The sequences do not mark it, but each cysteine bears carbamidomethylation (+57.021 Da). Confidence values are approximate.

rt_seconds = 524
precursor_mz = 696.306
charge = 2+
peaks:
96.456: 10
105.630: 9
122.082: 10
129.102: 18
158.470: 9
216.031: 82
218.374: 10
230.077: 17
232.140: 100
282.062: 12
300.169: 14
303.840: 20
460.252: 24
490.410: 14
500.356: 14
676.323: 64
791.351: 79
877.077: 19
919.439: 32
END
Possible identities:
1. NDDQKDTDLDGR, probability 99%
Modifications: none
Monoisotopic mass: 1390.5961 Da
Intensity explained: 57%
Backbone bonds with an ion: 6 of 11
Residues the ladder does not order: N1-D2, D3-Q4, T7-D8, L9-D10, G11-R12
Identified fragments: y2 = 232.14, y4 = 460.25, y6 = 676.32, y7 = 791.35, y8 = 919.44, b2 = 230.08

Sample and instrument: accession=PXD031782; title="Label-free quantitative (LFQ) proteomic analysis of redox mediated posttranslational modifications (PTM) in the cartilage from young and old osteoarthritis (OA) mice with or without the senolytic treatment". Sample: Mus musculus. Sample conditions: strain: C57BL/6; material: knee joint cartilage; health: osteoarthritis (anterior cruciate ligament transection). Proteolytic enzyme: trypsin. The mass spectrometer used for acquisition was Q Exactive HF.